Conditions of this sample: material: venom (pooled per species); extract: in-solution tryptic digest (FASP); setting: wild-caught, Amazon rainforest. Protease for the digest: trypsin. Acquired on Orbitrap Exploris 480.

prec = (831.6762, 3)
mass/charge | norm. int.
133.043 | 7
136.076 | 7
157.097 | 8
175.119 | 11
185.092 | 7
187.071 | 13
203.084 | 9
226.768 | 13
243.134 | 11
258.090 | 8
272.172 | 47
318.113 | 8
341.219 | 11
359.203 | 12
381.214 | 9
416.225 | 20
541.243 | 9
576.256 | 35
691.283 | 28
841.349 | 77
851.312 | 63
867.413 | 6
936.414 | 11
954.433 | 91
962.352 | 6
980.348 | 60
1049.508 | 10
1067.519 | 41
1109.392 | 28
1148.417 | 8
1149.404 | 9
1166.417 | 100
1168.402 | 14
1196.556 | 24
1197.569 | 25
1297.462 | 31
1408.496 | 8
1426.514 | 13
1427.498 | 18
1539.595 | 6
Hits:
* SPPVC(cam)GNELLEMGEEC(cam)DC(cam)GSPR - 99%
Modified residues: carbamidomethylation on C5, carbamidomethylation on C16 and carbamidomethylation on C18
Molecular formula: C98H157N29O39S4
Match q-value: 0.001
Protein match: Snake venom metalloproteinase (A0A1L8D5X6)
Peptide ends: one end was not made by the enzyme
Order not fixed by the main ion series: S1-P2, P3-V4, G6-E8
Fragment matches: imm(C(cam)) (133.043), a2 (157.097), y1 (175.119), b2 (185.092), GE internal (187.071), EL internal (243.134), y2 (272.172), EMG internal (318.113), y3 (359.203), b4 (381.214), y4 (416.225), b5 (541.243), y5 (576.256), y6 (691.283), b8 (841.349), y7 (851.312), b9-18 (936.414), b9 (954.433), y8-18 (962.352), y8 (980.348), b10-18 (1049.508), b10 (1067.519), y9 (1109.392), y10-18 (1148.417), y10 (1166.417), b11 (1196.556), b11 iso1 (1197.569), y11 (1297.462), y12-18 (1408.496), y12 (1426.514), y13 (1539.595)